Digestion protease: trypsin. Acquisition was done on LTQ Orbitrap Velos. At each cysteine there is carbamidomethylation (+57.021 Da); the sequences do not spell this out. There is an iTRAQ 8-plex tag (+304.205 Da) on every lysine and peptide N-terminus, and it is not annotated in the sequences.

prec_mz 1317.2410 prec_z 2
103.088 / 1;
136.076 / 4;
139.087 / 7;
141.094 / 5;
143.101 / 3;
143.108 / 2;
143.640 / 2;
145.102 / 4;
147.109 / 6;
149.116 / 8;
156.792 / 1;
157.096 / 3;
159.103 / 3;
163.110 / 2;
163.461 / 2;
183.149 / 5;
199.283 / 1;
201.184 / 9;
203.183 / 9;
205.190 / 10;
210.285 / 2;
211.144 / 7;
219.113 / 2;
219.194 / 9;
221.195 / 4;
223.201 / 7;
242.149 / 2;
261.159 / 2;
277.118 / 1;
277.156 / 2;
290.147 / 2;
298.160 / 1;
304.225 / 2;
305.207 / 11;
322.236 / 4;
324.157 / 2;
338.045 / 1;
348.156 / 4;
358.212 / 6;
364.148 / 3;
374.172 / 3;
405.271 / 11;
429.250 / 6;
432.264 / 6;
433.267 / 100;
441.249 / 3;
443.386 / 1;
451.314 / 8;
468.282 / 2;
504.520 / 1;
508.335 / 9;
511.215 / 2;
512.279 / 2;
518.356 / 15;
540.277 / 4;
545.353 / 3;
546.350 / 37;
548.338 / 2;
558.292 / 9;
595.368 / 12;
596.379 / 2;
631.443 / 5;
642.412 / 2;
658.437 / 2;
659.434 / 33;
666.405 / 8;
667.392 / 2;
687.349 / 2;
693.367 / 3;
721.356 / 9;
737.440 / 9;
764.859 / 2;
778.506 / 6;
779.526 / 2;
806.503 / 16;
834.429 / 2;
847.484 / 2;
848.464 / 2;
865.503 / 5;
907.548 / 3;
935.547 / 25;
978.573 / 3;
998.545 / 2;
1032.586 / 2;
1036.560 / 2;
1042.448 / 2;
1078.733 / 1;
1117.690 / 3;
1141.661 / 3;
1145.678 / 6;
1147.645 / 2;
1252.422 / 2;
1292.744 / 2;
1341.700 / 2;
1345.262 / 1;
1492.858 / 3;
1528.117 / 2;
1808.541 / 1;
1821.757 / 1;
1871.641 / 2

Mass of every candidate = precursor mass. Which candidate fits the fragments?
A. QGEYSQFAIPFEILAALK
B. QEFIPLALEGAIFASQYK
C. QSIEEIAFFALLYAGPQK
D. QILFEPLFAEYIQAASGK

The peptide is QILFEPLFAEYIQAASGK (D).

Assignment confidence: 99%
Explained peaks: 136.08 imm. Y; 183.15 internal PL-CO; 211.14 internal PL; 219.11 internal FA; 242.15 internal IQ; 261.16 internal LF; 277.12 internal FE; 358.21 internal PLF; 364.15 internal AEY; 405.27 a1; 433.27 b1; 451.31 y1; 508.34 y2; 511.22 internal FAEY; 518.36 a2; 546.35 b2; 558.29 internal PLFAE; 595.37 y3; 631.44 a3; 642.41 b3-NH3; 659.43 b3; 666.41 y4; 737.44 y5; 778.51 a4; 806.50 b4; 847.48 y6-H2O; 848.46 y6-NH3; 865.50 y6; 907.55 a5; 935.55 b5; 978.57 y7; 1032.59 b6; 1117.69 a7; 1145.68 b7; 1292.74 b8